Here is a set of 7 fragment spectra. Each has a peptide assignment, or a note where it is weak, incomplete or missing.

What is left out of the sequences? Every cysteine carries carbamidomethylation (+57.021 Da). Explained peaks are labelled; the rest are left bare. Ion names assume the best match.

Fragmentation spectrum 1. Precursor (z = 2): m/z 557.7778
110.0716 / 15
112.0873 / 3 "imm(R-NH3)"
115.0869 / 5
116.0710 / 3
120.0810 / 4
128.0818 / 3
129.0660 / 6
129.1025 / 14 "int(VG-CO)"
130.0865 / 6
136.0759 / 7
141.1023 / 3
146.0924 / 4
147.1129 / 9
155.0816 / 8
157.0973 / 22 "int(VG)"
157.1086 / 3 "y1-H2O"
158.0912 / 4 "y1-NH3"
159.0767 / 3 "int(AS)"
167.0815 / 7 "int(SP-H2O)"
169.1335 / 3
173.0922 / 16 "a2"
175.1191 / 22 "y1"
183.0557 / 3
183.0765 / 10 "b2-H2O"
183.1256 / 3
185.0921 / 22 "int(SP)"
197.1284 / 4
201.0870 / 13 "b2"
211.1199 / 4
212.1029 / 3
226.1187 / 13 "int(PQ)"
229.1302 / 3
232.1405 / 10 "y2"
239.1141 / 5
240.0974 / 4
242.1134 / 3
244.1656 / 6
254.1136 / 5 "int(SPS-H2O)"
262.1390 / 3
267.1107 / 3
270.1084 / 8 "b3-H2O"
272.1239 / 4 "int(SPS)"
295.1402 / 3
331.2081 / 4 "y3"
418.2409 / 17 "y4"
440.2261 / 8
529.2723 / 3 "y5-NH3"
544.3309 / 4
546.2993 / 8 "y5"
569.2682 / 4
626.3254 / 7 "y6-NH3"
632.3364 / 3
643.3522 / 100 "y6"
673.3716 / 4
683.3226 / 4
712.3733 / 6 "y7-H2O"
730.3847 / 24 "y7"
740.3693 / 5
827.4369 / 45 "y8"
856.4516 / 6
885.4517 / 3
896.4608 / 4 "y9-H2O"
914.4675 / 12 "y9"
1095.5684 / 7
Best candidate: EASPSPQSVGR
Confidence in the match: confident, 99%
Stretches of unproven order: E1-A2

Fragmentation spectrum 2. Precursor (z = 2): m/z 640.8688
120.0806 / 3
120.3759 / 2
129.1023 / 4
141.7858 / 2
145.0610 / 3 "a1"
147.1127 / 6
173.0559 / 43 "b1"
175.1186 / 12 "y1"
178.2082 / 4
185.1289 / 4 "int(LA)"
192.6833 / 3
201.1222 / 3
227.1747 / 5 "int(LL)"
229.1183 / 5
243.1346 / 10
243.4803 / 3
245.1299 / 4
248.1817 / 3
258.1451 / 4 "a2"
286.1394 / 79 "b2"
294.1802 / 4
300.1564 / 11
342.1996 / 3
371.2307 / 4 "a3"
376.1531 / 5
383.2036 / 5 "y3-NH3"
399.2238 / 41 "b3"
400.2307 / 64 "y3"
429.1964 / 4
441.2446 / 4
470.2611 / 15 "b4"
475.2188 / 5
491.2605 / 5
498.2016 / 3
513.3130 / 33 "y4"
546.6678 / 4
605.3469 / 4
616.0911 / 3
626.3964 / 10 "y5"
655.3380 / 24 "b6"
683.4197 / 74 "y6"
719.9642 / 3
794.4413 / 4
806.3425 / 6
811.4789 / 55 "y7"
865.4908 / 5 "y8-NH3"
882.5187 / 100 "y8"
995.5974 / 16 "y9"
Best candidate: [+43.0058]-ELLAQGLLPQR
Confidence in the match: probable, 90%
Stretches of unproven order: P9-Q10

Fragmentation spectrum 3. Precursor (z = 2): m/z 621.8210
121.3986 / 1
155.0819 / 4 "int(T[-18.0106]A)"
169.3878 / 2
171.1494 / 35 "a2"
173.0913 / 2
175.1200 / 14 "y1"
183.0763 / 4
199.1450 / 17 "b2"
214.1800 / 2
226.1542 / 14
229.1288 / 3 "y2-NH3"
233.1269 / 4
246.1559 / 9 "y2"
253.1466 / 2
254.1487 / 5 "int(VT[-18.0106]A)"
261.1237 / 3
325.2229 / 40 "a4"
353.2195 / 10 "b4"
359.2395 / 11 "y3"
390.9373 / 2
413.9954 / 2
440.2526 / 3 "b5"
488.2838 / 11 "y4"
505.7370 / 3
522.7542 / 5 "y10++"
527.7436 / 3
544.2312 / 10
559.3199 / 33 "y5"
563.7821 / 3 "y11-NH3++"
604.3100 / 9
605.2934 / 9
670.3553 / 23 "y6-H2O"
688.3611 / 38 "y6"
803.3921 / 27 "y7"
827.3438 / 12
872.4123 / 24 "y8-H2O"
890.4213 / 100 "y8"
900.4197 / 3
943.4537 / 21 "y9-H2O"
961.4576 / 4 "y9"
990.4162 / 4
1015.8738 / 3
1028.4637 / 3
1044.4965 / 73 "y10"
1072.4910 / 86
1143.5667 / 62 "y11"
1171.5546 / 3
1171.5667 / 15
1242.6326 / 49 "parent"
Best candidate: VVT[-18.0106]ASDEAELAR
Confidence in the match: likely, 80%
Also possible: VVTAS[-18.0106]DEAELAR [unlikely, 5%]; anything else [unlikely, 15%]

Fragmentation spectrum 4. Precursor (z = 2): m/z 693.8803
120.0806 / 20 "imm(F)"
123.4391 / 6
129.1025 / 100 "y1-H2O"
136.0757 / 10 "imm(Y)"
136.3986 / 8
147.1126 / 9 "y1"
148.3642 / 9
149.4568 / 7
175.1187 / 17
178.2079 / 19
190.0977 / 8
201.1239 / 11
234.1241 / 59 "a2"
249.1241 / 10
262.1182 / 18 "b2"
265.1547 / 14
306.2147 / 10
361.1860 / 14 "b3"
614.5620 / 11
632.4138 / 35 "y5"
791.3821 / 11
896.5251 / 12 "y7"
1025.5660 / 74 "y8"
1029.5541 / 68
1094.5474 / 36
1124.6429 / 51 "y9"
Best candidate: NFVETYPLFKK at M+1
Confidence in the match: confident, 99%
Stretches of unproven order: N1-F2, T5-Y6, P7-K10

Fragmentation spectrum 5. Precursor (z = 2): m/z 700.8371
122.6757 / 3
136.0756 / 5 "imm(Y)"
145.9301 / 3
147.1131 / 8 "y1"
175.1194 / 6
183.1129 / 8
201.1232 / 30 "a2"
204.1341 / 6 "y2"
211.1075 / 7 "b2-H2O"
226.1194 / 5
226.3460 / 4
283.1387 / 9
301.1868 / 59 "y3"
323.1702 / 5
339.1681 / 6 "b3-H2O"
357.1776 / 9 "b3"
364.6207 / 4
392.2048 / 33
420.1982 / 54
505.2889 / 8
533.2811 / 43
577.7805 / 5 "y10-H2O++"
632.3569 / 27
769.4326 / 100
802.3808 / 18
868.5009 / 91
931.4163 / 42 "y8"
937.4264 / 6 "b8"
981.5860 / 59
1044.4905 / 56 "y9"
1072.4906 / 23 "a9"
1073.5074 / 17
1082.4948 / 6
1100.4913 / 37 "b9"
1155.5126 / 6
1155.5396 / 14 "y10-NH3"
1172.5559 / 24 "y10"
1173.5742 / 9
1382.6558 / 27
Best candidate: EVQLESQTYPGK, carrying a sodium ion in place of a proton (+21.982 Da) at an undetermined site
Confidence in the match: probable, 90%

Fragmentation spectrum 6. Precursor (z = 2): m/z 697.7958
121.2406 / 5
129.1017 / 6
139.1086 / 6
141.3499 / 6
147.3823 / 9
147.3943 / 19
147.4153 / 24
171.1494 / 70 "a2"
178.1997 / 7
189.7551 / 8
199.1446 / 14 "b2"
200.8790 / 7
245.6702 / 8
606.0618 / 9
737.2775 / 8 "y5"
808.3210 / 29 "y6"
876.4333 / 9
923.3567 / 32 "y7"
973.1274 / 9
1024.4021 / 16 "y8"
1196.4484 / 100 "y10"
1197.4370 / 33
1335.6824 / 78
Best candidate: VVGDTDADDNW[+31.9898]R
Confidence in the match: unlikely, 35%
Also possible: anything else [likely, 65%]

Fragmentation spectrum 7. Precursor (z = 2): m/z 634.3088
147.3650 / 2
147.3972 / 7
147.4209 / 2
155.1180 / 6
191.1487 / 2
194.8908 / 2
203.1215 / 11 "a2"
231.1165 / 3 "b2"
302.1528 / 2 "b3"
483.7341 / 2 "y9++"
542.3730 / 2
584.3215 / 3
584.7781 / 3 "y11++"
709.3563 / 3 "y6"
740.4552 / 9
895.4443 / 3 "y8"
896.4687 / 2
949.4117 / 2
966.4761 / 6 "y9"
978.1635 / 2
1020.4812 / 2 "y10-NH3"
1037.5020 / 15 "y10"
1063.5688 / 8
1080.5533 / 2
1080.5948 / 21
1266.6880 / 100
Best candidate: VMAAGEHTIN[-17.0265]NK
Confidence in the match: unlikely, 20%
Also possible: VMAAGEHTINN[-17.0265]K [unlikely, 20%]; anything else [possible, 60%]

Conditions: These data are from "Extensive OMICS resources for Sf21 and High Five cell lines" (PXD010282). Species in the dataset: Spodoptera frugiperda and Trichoplusia ni. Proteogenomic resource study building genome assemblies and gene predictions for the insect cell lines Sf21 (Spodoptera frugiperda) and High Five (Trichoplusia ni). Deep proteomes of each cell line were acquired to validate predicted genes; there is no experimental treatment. The digesting enzyme was trypsin. The peak lists were processed by MaxQuant, which moves fragments of known charge to their 1+ m/z.